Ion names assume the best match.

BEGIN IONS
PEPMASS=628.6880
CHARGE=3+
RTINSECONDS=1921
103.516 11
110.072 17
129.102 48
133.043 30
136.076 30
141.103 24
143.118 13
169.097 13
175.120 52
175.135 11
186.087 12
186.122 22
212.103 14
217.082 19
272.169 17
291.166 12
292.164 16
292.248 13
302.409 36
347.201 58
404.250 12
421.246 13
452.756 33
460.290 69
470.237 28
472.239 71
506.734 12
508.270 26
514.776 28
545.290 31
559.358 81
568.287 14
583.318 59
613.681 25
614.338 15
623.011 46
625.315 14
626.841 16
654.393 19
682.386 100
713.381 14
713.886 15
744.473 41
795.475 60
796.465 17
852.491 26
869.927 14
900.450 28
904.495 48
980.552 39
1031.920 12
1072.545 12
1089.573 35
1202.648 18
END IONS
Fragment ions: imm C(cam) (133.04), y1 (175.12), GQ internal (186.09), SE internal (217.08), b5++ (292.16), y3 (347.20), y7++ (452.76), y4 (460.29), b4 (470.24), y8-NH3++ (508.27), y9++ (545.29), y5 (559.36), b5 (583.32), p-NH3+++ (623.01), a6 (654.39), b6 (682.39), y6 (744.47), b7 (795.48), b8 (852.49), y7 (904.50), b9 (980.55), y9-NH3 (1072.55), y9 (1089.57), y10 (1202.65)
Suggested sequence: RPSEIVIGQC[Carbamidomethyl]K[Carbamidomethyl]VIATR - high
Mods: carbamidomethylation on C10 and carbamidomethylation on K11; Monoisotopic mass: 1883.0411 Da; Precursor error: +0.6 ppm; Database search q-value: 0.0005; Source protein: Histidine-rich glycoprotein (HRG, P04196); Protein positions: 96-111; Protein's organism: Homo sapiens; Precursor neutral mass: 1883.042 Da

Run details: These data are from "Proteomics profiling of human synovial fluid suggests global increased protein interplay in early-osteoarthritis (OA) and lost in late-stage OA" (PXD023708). organism=Homo sapiens. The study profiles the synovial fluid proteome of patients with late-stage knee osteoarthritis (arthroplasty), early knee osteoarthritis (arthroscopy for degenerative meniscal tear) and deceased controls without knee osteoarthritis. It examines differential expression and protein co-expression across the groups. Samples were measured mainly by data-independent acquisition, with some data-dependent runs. Conditions of this sample: material: synovial fluid; clinical group: knee osteoarthritis. Protein digestion was performed with trypsin. The spectra come from Q Exactive HF-X, and fragmentation was by HCD.